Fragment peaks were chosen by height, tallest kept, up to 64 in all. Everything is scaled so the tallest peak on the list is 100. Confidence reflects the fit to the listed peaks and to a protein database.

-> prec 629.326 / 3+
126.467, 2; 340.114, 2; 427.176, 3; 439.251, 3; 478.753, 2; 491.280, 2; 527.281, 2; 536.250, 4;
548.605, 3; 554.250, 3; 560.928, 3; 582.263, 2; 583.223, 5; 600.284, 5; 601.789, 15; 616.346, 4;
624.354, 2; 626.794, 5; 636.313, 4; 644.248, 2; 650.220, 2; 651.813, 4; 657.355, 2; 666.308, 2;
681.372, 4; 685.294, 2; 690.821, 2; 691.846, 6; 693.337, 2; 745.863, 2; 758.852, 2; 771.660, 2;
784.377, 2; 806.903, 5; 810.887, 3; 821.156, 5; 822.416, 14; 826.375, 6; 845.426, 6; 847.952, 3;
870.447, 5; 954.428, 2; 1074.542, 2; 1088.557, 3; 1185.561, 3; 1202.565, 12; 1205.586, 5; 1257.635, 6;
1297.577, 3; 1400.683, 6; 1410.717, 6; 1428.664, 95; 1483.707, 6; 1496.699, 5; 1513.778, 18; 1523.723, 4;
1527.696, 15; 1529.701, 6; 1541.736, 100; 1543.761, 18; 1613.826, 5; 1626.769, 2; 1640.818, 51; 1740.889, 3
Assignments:
  1541.736 b13
  1428.664 b12
  1640.818 b14
  601.789 b10++
  1202.565 b10
  845.426 b7
  870.447 b15++
  1523.723 b13-H2O
  439.251 internal PEIV
  1185.561 b10-NH3
Leading candidate: MVQSKRDIEDPEIVVQ (highly likely)
Modified residues: none
Molecular formula: C80H136N22O28S
Calculated monoisotopic mass: 1884.9615 Da
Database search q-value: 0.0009
Source protein: Pyridoxal kinase (Pdxk, Q8K183)
Protein positions: 293-308
Order taken from the database: M1-D7, I8-D10, P11-E12

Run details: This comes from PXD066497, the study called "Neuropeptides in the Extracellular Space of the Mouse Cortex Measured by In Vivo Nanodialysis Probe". The sample analysed here came from Mus musculus. Undigested sample; no protease applied. Instrument | timsTOF Pro.